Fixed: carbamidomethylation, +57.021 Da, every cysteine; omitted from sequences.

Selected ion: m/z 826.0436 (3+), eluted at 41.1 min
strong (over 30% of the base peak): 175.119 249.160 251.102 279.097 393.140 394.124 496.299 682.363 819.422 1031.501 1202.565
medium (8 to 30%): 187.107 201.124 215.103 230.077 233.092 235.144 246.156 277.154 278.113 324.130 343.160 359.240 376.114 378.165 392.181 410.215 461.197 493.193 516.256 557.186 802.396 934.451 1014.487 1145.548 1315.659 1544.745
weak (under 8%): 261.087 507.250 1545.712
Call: IYDYDVYNDLGNPDHGEHLAR, very strong, 99%
PTMs: none
Chemical formula: C109H154N30O37
Calculated mass: 2475.1091 Da
Error: -0.1 ppm
Matched intensity: 91%
Bond coverage: 13 of 20
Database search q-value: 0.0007
Observed mass: 2475.109 Da
Order not shown by the fragments: I1-Y2, Y4-D9, G16-E17
Peak identities: 819.422: y(7), 249.160: a(2), 251.102: internal-YD-CO, 279.097: internal-YD, 394.124: internal-DYD, 1031.501: y(9), 682.363: y(6), 496.299: y(4), 175.119: y(1), 393.140: internal-YND, 1202.565: y(11), 392.181: b(3), 277.154: b(2), 246.156: y(2), 187.107: internal-DV-CO, 230.077: internal-ND, 410.215: y(7)++, 516.256: y(9)++, 359.240: y(3), 278.113: internal-YN, 378.165: internal-YDV, 557.186: internal-YDYD, 1315.659: y(12), 215.103: internal-DV, 324.130: internal-HGE, 493.193: internal-DYDV, 343.160: internal-NDL, 1145.548: y(10), 802.396: y(7)-NH3, 934.451: y(8), 507.250: y(9)-H2O++

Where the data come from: The enzyme used for digestion was trypsin. Fragmentation = HCD.